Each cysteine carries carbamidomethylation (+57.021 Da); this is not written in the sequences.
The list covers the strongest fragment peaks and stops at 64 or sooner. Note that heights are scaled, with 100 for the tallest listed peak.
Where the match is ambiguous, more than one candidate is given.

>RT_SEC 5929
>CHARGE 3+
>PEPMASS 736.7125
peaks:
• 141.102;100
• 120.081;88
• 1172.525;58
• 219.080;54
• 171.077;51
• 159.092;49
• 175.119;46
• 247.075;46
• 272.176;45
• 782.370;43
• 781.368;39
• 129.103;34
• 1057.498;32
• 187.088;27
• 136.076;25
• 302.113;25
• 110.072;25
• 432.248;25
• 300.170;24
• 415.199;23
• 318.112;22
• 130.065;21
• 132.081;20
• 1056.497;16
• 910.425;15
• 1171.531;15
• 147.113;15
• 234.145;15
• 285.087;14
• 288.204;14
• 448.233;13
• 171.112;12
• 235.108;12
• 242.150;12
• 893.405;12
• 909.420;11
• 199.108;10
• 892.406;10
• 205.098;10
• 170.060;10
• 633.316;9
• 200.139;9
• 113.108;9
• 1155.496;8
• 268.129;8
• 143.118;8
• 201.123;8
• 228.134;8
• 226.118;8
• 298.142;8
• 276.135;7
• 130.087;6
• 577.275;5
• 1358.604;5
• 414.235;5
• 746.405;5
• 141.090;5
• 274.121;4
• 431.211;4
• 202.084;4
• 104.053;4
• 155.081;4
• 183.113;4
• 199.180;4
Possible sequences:
1) DMAAFNDRPIIFALSNPTSK [good]
Intensity explained: 26%; Protein match: Malic enzyme (ME1, A0ABI7X4M8); Position in protein: 405-424; Species: Felis catus; Order not fixed by the main ion series: D1-M2, A4-A13, S15-N16, P17-T18
Annotated peaks:
104.05  M immonium
120.08  F immonium
129.10  y1-H2O
130.09  y1-NH3
147.11  y1
219.08  a2
234.15  y2
247.08  b2
274.12  int MAA
318.11  b3
414.24  y4-H2O
432.25  y4
633.32  y6
746.41  y7
Looks chimeric with: LWDFQGFECIR/2 at m/z 735.84, with y1 175.12, y2 288.20, b2 300.17, b3 415.20, y3 448.23, y4 577.28, y6 781.37, y7 909.42, y8 1056.50

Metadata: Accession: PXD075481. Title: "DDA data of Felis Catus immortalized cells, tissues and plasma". Organism of origin: Felis catus. Experimental condition: material: brain tissue; health: healthy. Digestion: trypsin. Fragment spectra were generated by HCD and measured on Q Exactive HF.